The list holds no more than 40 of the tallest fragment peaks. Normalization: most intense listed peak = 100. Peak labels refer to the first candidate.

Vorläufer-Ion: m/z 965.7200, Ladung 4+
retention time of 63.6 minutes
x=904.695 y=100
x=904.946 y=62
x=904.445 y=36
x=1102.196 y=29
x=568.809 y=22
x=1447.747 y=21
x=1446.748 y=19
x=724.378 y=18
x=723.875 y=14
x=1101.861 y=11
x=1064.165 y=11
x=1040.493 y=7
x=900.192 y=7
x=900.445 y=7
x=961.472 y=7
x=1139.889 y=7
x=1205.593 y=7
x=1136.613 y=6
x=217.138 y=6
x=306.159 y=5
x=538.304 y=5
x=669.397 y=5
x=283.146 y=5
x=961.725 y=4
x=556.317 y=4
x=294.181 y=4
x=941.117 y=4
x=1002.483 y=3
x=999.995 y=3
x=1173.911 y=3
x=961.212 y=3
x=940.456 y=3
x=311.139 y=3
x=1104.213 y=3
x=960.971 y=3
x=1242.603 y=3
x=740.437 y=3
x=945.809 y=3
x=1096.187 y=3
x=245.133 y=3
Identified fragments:
306.159: y2 +MR
900.445: y17++
999.995: y19++ +AQ
1242.603: y24++
940.456: y27+++ +GYD
1002.483: y29+++ +N(+0.98)A
1102.196: y32+++ +IAD
1139.889: y33+++ +I
904.695: y35++++ +PT
245.133: b2 +ML
556.317: b5 +PTI
669.397: b6 +I
740.437: b7 +A
961.472: b28+++
538.304: b5-H2O
217.138: a2
961.212: prec-H2O++++
904.946: y35++++ iso1
Candidate sequences:
* MLPTIIADN(+0.98)AGYDSADLVAQLRAAHSEGNTTAGLDMR	0.70
* MLPTIIADNAGYDSADLVAQLRAAHSEGNTTAGLDMR at M+1	0.15
Either deamidation, or the instrument picked a heavier isotope.
Protein match: T-complex protein 1 subunit beta (CCT2, P78371)
Residues: 445-481
Observed mass: 3858.851 Da

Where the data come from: The sample was prepared from Homo sapiens. The proteins were cleaved with trypsin. Fragmentation was carried out by HCD.